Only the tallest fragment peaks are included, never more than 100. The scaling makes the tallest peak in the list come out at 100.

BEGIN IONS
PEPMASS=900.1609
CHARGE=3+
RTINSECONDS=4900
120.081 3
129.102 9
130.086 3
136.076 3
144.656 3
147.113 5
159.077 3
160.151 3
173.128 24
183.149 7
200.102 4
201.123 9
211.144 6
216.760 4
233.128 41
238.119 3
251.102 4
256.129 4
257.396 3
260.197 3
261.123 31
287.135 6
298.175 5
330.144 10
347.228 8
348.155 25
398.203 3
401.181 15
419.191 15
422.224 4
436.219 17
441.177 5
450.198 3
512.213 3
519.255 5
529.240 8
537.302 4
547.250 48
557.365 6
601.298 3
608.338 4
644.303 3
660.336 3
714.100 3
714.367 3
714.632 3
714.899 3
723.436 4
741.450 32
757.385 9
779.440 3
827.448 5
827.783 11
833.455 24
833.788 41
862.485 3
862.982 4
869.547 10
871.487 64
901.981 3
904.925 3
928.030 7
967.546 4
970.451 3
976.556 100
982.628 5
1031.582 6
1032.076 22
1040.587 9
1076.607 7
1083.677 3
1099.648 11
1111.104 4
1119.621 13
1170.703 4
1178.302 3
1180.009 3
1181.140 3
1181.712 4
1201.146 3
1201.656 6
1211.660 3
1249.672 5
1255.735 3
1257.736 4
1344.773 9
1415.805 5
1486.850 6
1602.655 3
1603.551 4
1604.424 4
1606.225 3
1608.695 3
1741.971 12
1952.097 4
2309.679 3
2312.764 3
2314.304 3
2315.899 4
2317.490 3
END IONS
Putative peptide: SIPYSAQPLPSAAASSSTLKPSPISLK (near certain, 99%)
Formula: C121H200N30O39 | Calculated monoisotopic mass: 2697.4589 Da | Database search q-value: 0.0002 | Organism: Phaffia rhodozyma | Residues the ladder does not order: S1-I2, S5-A6, P10-S11, P21-S22, P23-I24
Ions assigned: {"147.113": "y1", "260.197": "y2", "347.228": "y3", "557.365": "y5", "741.450": "y7", "869.547": "y8", "982.628": "y9", "1083.677": "y10", "1170.703": "y11", "1257.736": "y12", "1344.773": "y13", "1415.805": "y14", "1486.850": "y15", "779.440": "y16^2", "1741.971": "y18", "871.487": "y18^2", "928.030": "y19^2", "1952.097": "y20", "976.556": "y20^2", "1040.587": "y21^2", "1119.621": "y23^2", "1201.146": "y24^2", "1249.672": "y25^2", "833.455": "y25^3", "201.123": "b2", "298.175": "b3", "129.102": "y1-18", "130.086": "y1-17", "723.436": "y7-18", "862.485": "y18-18^2", "967.546": "y20-18^2", "1031.582": "y21-18^2", "1032.076": "y21-17^2", "1111.104": "y23-17^2", "601.298": "b6-18", "173.128": "a2", "159.077": "SA internal", "183.149": "IP-28 internal", "200.102": "AQ internal", "211.144": "IP internal", "233.128": "PY-28 internal", "238.119": "PSA-18 internal", "251.102": "YS internal", "256.129": "PSA internal", "261.123": "PY internal", "287.135": "SAQ internal", "330.144": "PYS-18 internal", "348.155": "PYS internal", "398.203": "PSAAA internal", "419.191": "PYSA internal", "450.198": "YSAQ internal", "537.302": "PLPSAA internal", "547.250": "PYSAQ internal", "644.303": "PYSAQP internal", "136.076": "imm(Y)", "833.788": "y25^3 isotope", "862.982": "y18-18^2 isotope", "1201.656": "y24^2 isotope"}

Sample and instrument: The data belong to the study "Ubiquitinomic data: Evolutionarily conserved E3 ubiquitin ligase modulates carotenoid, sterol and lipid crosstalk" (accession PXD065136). The sample derives from Phaffia rhodozyma. Sample conditions: strain: CBS 6938; material: cells; time: 12 h culture; extract: K-ε-GG ubiquitin remnant peptide enrichment. Digestion protease: trypsin. Acquired on Q Exactive HF-X with HCD.